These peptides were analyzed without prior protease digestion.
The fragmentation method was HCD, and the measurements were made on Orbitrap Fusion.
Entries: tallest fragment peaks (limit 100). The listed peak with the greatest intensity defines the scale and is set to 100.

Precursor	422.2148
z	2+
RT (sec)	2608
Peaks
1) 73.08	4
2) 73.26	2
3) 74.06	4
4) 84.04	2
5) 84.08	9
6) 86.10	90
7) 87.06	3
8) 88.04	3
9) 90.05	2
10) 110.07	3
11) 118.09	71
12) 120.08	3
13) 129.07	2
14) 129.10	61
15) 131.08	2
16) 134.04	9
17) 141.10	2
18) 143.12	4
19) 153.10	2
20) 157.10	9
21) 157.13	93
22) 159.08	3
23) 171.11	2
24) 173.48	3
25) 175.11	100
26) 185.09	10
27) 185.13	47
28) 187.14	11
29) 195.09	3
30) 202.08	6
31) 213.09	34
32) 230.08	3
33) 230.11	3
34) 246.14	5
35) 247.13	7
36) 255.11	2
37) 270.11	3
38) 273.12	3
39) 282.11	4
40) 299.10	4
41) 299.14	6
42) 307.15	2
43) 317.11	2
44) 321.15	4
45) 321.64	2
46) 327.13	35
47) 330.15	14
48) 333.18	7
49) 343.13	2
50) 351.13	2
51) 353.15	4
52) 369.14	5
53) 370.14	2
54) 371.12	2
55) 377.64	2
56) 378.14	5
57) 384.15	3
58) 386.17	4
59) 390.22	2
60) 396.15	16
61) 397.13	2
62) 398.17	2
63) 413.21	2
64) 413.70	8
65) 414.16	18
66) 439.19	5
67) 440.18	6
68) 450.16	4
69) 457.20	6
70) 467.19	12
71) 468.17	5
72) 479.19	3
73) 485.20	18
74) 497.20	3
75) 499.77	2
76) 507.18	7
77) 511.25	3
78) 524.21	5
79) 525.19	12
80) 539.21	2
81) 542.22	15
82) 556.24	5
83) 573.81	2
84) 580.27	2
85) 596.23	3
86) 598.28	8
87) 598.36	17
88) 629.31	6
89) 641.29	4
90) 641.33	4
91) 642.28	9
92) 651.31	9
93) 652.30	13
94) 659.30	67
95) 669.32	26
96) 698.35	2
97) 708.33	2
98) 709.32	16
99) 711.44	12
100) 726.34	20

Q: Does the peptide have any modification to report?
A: No, none.

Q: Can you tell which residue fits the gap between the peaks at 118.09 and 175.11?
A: Peak-to-peak difference 57.02; matches glycine (G), residue mass 57.02.

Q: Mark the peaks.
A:
86.10 imm(L/I)
87.06 imm(N)
88.04 imm(D)
118.09 y1
129.07 internal AG
131.08 internal SA-CO
157.10 y2-H2O
157.13 a2
159.08 internal SA
175.11 y2
185.09 internal PD-CO
185.13 b2
202.08 internal NS
213.09 internal PD
230.08 internal DN
246.14 y3
255.11 internal NSA-H2O
273.12 internal NSA
299.10 internal DNS-H2O
317.11 internal DNS
327.13 internal PDN
333.18 y4
413.21 parent-H2O(2+)
413.70 parent-NH3(2+)
414.16 internal PDNS
485.20 internal PDNSA
511.25 b5
542.22 internal PDNSAG
580.27 b6-H2O
598.28 b6
641.29 y7-H2O
641.33 a7
642.28 y7-NH3
651.31 b7-H2O
652.30 b7-NH3
659.30 y7
669.32 b7
698.35 a8
708.33 b8-H2O
709.32 b8-NH3
726.34 b8

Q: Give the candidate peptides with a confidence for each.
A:
1. ALPDNSAGV (99%)